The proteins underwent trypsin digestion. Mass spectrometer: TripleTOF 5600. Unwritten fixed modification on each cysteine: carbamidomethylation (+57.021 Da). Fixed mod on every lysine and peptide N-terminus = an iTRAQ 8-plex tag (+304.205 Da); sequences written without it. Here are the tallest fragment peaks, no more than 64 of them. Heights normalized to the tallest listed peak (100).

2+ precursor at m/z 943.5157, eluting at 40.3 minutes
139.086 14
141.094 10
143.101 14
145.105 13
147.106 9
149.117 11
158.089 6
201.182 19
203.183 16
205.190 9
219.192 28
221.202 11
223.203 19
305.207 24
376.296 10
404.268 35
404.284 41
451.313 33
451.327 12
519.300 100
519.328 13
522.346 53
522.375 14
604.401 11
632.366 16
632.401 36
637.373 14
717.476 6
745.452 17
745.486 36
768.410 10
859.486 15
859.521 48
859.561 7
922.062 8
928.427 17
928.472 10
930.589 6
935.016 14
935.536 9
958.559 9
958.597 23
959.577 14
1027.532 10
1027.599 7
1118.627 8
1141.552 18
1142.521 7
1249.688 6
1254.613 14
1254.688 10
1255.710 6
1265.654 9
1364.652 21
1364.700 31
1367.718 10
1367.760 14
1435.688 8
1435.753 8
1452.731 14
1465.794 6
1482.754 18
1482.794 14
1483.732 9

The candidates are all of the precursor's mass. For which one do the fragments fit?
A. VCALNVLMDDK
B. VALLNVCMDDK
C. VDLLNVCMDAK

VDLLNVCMDAK, labeled C. In terms of matched b and y ions, the counts are 3 for A, 3 for B and 16 for C.

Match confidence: 99%
Explained peaks: b1 at 404.284, y1 at 451.313, b2 at 519.300, y2 at 522.346, a3 at 604.401, b3 at 632.401, y3 at 637.373, a4 at 717.476, b4 at 745.486, y4 at 768.410, b5 at 859.521, a6 at 930.589, precursor-NH3²⁺ at 935.016, b6 at 958.597, y6 at 1027.532, b7 at 1118.627, y7 at 1141.552, b9 at 1364.700, y9 at 1367.718, y10 at 1482.754